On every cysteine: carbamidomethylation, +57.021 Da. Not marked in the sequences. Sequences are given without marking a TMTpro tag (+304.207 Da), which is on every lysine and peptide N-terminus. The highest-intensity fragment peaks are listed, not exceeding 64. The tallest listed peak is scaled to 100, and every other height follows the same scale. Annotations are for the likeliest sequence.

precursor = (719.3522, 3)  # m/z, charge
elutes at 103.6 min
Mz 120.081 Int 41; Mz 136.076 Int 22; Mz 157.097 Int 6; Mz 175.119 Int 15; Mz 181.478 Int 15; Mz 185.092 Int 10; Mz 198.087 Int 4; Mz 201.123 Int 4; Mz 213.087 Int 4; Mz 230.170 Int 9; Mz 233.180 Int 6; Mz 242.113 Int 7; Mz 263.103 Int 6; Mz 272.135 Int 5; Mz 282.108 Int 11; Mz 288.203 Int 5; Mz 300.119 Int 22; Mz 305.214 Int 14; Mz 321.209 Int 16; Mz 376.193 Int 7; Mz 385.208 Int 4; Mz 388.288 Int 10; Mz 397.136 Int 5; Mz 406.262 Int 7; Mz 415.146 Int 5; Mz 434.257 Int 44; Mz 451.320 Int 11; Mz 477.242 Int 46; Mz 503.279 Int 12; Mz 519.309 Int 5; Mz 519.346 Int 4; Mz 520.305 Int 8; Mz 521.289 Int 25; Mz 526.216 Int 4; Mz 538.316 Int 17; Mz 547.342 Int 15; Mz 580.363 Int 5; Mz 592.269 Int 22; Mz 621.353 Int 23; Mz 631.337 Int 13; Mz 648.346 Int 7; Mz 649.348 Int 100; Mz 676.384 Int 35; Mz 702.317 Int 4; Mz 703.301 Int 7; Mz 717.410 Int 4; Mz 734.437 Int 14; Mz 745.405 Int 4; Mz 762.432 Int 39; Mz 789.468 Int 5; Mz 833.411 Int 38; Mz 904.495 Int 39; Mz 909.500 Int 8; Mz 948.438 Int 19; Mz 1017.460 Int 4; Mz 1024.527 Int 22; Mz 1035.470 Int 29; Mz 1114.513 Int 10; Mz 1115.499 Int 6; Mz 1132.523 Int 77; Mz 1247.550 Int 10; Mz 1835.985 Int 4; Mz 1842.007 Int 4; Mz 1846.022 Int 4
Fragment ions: y1 (175.119); y3 (376.193); y4 (477.242); y5 (592.269); y7 (833.411); y8 (948.438); y9 (1035.470); y10 (1132.523); y11 (1247.550); b1 (434.257); b2 (521.289); b3 (649.348); b4 (762.432); b5 (909.500); b6 (1024.527); y2-NH3 (272.135); y6-H2O (702.317); y6-NH3 (703.301); y9-H2O (1017.460); y10-H2O (1114.513); y10-NH3 (1115.499); b2-H2O (503.279); b3-H2O (631.337); b4-NH3 (745.405); a1 (406.262); a3 (621.353); a4 (734.437); PS-CO internal (157.097); PS internal (185.092); DP internal (213.087); FD internal (263.103); DPS-H2O internal (282.108); DPS internal (300.119); DPSD internal (415.146); imm F (120.081); whole tag (305.214)
Interpretation: ESQLFDPSDLQDTSNR
Match confidence: 0.99
Mods: only the fixed ones; Chemical formula: C84[13C]7H143N23[15N]2O35; Cleavages seen: 13 of 15; Stretches of unproven order: L10-Q11, S14-N15

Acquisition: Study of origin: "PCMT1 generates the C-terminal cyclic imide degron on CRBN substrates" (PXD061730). The study covers Homo sapiens and Mus musculus. Recorded for this sample: run type: fraction series; material: hippocampus; tmt channels: wild type and Crbn knockout mice (4 each); fraction: 14. Digestion was done with trypsin. Instrument: Orbitrap Eclipse (fragmentation by HCD).